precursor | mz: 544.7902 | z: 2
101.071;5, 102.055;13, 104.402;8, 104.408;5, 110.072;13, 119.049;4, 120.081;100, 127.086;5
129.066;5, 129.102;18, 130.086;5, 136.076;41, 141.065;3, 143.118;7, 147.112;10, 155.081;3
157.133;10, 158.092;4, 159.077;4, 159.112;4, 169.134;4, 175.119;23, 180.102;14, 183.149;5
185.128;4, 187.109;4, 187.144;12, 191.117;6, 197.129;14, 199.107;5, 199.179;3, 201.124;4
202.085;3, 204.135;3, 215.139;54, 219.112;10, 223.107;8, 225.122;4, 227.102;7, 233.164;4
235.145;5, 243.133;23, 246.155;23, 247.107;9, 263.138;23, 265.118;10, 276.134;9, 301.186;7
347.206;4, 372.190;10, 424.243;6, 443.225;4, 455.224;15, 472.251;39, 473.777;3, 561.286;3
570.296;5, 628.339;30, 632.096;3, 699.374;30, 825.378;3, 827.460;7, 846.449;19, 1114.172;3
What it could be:
  ELFAGVPEAR	very strong
Elemental formula: C49H77N13O15 | Theoretical neutral mass: 1087.5662 Da | Bonds covered: 6 of 9 | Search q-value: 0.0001
Ion assignments: [(120.08, "Imm-F"), (215.14, "a2"), (472.25, "y4"), (699.37, "y7"), (628.34, "y6"), (175.12, "y1"), (243.13, "b2"), (246.16, "y2"), (846.45, "y8"), (455.22, "y4-NH3"), (197.13, "internal VP"), (102.06, "a1"), (372.19, "b3-H2O"), (219.11, "internal FA"), (276.13, "internal FAG"), (227.10, "internal PE"), (191.12, "internal FA-CO"), (101.07, "internal AG-CO"), (199.11, "internal PE-CO"), (129.07, "internal AG"), (158.09, "y1-NH3"), (169.13, "internal VP-CO"), (225.12, "b2-H2O"), (443.23, "b4-H2O")]

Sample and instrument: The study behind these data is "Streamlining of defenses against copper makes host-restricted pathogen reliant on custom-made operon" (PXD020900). The sample derives from Bordetella bronchiseptica. French press lysis; ultracentrifugation into soluble and insoluble fractions; short SDS-PAGE stacking, one gel slice per sample, in-gel trypsin digestion; nanoLC C18 500 mm, 170 min gradient; Q Exactive HCD top-15 DDA. The peptides result from digestion with trypsin. Which instrument? Q Exactive.